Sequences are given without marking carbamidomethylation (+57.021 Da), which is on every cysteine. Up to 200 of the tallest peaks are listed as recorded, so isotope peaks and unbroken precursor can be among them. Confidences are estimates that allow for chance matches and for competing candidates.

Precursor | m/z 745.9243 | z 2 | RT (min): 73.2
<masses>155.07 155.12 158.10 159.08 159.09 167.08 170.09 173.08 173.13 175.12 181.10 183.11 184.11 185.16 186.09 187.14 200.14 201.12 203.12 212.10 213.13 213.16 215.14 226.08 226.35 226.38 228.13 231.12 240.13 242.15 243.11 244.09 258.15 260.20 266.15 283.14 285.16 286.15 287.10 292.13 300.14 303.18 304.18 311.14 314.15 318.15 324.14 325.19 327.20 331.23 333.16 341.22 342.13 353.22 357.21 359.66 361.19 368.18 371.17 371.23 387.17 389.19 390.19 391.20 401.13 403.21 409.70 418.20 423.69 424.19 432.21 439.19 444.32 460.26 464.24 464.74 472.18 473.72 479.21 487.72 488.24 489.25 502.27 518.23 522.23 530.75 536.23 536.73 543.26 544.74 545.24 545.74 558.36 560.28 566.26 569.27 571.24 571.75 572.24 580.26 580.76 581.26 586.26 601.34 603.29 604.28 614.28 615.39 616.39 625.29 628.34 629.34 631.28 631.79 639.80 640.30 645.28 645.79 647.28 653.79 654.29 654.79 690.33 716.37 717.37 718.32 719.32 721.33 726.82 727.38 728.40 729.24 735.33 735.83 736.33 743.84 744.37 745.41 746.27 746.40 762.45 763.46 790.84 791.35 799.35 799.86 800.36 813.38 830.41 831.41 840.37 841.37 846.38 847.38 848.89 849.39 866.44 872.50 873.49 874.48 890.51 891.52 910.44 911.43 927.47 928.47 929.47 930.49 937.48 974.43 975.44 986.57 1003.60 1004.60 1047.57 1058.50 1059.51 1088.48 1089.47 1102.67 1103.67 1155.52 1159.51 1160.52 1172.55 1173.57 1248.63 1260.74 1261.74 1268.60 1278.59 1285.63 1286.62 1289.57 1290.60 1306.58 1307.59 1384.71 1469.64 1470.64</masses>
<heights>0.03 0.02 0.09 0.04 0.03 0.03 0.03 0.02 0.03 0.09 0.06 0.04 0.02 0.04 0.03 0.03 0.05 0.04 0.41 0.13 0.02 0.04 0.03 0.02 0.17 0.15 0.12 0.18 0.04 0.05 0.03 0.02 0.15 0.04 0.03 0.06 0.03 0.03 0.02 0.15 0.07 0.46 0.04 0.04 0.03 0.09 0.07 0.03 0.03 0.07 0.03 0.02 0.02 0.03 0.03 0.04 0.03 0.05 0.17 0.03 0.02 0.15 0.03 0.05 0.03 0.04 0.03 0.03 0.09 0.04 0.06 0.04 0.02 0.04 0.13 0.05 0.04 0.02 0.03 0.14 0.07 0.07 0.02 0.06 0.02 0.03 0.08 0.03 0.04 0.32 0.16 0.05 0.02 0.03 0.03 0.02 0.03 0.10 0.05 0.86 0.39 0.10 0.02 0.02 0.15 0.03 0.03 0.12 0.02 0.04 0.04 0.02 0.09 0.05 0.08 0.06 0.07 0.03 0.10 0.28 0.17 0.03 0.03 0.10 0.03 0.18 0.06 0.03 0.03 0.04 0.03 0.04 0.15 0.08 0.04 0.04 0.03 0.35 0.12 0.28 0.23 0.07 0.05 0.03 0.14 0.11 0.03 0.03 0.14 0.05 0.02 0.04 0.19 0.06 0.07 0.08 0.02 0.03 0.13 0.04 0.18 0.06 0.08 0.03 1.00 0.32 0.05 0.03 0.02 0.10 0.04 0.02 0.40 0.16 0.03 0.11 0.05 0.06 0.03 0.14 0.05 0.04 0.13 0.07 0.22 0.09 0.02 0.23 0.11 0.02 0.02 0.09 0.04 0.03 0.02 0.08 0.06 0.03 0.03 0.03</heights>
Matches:
1. MVSAVLQFGNIALK	confident
Chemical formula: C68H115N17O18S
Monoisotopic mass: 1489.8327 Da
Share of listed intensity explained: 21%
Backbone bonds with an ion: 11 of 13
Observed mass: 1489.834 Da
Annotation: a2 203.12, b2 231.12, internal VSA-H2O 240.13, internal VSA 258.15, y2 260.20, b3-H2O 300.14, b3 318.15, y3 331.23, internal QFG 333.16, internal VLQ 341.22, internal VSAV 357.21, a4 361.19, b4-H2O 371.17, internal SAVL 371.23, b4 389.19, b4 13C 390.19, y4 444.32, y5 558.36, b6 601.34, y6 615.39, y6 13C 616.39, y7 762.45, y7 13C 763.46, y8-NH3 873.49, y8-NH3 13C 874.48, y8 890.51, y8 13C 891.52, y9-NH3 986.57, y9 1003.60, y9 13C 1004.60, y10 1102.67, y10 13C 1103.67, y12 1260.74, y12 13C 1261.74

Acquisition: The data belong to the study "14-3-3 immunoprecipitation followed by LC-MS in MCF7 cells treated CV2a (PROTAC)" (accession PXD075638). organism=Homo sapiens. For digestion, trypsin was used. The measurements used Orbitrap Exploris 480 as the mass spectrometer and HCD for fragmentation.